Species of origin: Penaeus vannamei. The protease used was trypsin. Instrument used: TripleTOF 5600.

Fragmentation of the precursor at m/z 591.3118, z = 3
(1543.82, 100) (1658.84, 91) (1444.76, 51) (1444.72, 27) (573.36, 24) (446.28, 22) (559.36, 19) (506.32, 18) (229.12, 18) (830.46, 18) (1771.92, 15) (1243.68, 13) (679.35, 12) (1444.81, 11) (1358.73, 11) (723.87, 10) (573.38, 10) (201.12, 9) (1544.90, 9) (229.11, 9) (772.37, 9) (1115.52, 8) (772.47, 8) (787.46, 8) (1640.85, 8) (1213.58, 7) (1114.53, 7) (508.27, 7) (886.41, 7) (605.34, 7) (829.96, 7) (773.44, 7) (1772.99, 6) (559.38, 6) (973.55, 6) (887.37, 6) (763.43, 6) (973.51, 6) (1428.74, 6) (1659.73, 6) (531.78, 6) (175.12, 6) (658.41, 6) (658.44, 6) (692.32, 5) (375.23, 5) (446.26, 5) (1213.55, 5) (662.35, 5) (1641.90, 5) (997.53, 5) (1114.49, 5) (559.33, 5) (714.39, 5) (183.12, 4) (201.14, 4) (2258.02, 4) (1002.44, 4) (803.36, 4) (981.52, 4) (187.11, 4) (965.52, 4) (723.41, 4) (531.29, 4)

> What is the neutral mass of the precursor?
Computed: 1770.914 Da. Method: (m/z − 1.00728) × 3.

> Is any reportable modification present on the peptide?
No, nothing to report.

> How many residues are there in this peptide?
16 residues long.

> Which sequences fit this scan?
1) IDVSNNRGEEVLATVR - 99%

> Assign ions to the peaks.
187.11 = int(VS) | 201.12 = a2 | 375.23 = y3 | 446.28 = y4 | 559.36 = y5 | 658.44 = y6 | 679.35 = y12++ | 787.46 = y7 | 973.55 = y9 | 1114.53 = b10 | 1213.58 = b11 | 1243.68 = y11 | 1444.76 = y13 | 1543.82 = y14 | 1640.85 = y15-H2O | 1658.84 = y15

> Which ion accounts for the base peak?
m/z 1543.82 = y14; the last 14 residues (VSNNRGEEVLATVR), charge 1+.

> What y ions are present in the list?
y3, y4, y5, y6, y7, y9, y11, y12, y13, y14 and y15.